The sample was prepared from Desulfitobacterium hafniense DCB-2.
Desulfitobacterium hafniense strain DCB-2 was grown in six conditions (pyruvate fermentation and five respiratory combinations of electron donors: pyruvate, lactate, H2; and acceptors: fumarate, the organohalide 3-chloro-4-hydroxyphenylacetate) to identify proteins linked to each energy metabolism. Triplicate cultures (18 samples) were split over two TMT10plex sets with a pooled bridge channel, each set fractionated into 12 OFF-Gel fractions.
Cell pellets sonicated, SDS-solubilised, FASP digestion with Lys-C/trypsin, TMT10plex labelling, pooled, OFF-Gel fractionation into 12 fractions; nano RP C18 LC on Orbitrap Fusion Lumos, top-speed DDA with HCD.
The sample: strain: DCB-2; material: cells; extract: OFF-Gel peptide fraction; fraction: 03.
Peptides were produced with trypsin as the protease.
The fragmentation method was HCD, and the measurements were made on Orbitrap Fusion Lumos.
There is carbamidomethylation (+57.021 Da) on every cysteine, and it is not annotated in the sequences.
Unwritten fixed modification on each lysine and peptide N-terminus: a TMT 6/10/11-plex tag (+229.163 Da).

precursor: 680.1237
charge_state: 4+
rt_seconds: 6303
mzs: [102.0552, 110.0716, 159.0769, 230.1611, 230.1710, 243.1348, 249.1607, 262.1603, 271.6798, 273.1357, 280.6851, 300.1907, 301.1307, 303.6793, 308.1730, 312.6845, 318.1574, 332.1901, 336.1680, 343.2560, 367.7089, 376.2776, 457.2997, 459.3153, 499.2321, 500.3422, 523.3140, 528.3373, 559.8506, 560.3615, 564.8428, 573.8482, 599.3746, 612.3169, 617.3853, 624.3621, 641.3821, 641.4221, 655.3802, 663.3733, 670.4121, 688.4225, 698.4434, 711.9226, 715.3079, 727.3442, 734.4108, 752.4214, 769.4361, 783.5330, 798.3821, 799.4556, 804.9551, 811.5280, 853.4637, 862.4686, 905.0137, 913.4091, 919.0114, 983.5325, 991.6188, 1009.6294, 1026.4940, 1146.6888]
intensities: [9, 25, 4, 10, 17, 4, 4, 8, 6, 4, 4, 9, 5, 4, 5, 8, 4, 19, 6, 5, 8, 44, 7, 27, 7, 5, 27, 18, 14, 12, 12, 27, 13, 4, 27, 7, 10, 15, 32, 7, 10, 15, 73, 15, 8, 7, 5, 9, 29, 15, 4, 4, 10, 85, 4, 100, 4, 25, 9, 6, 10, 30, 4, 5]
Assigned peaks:
y1	376.2776
y2	523.3140
y2++	262.1603
y3	624.3621
y3++	312.6845
y5	752.4214
b1	343.2560
b2	457.2997
b3	528.3373
b4	641.4221
b5	698.4434
b6	811.5280
b8	1009.6294
b9	1146.6888
b9++	573.8482
b10++	655.3802
b11++	711.9226
b12++	769.4361
b13++	804.9551
b14++	862.4686
b15++	919.0114
b16++	983.5325
y2-CH4SO	459.3153
y2-CH4SO++	230.1611
y3-CH4SO	560.3615
y3-CH4SO++	280.6851
y3-H2O++	303.6793
y4-CH4SO	617.3853
y4-H2O	663.3733
y4-H2O++	332.1901
y5-CH4SO	688.4225
y5-H2O	734.4108
y5-H2O++	367.7089
b8-H2O	991.6188
b9-H2O++	564.8428
b14-H2O++	853.4637
a3	500.3422
a6	783.5330
int. GT	159.0769
int. LE	243.1348
int. HY-CO	273.1357
int. HY	301.1307
int. PTH-H2O	318.1574
int. PTH	336.1680
int. PTHY	499.2321
int. PTHYI	612.3169
int. PTHYID	727.3442
Imm-E	102.0552
Imm-H	110.0716
intact tag	230.1710
Possible sequences:
1) INALGIPTHYIDADLEAGTM[Oxidation]K	firm, 99%
Modified residues: oxidation on M20 | Calculated monoisotopic mass: 2716.4511 Da | Error: +5.3 ppm | Explained intensity: 88% | Protein's organism: Desulfitobacterium hafniense | Order taken from the database: P7-T8, A17-G18